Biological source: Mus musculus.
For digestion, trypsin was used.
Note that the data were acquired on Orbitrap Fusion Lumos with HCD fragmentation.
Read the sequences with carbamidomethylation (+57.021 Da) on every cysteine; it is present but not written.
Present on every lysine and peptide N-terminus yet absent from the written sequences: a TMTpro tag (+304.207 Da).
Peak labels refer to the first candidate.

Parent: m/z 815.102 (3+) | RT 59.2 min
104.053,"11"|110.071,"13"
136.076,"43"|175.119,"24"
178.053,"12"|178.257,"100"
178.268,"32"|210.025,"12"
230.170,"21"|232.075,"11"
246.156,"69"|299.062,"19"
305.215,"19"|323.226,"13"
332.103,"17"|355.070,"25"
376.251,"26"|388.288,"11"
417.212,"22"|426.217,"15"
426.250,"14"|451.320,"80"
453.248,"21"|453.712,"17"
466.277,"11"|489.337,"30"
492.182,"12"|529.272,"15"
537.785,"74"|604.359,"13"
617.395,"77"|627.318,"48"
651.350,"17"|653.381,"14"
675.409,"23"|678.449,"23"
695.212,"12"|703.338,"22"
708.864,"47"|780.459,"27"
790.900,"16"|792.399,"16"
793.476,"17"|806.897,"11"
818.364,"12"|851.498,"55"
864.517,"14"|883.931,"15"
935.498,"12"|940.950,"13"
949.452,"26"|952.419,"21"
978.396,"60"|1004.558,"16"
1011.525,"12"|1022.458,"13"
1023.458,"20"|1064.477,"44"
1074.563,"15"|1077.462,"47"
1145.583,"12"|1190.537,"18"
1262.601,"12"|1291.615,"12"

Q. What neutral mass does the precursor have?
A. 2442.284 Da, which is the difference m/z − 1.00728 multiplied by 3.

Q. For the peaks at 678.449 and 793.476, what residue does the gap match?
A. The gap comes to 115.027. The residue that fits is aspartate (D), residue mass 115.027.

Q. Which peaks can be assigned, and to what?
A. 451.320 y_1 +K, 678.449 y_3 +NI, 793.476 y_4 +D, 864.517 y_5 +A, 675.409 b_3 +RVD, 1074.563 b_6 +FHD, 537.785 b_6^2, 651.350 b_8^2 +VQ, 708.864 b_9^2 +D, 627.318 y_8-NH3^2, 529.272 b_6-NH3^2, 110.071 immonium H, 136.076 immonium Y, 305.215 tag ion

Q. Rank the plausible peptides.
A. RVDFHDVQDYADNIK
Conf.: 99%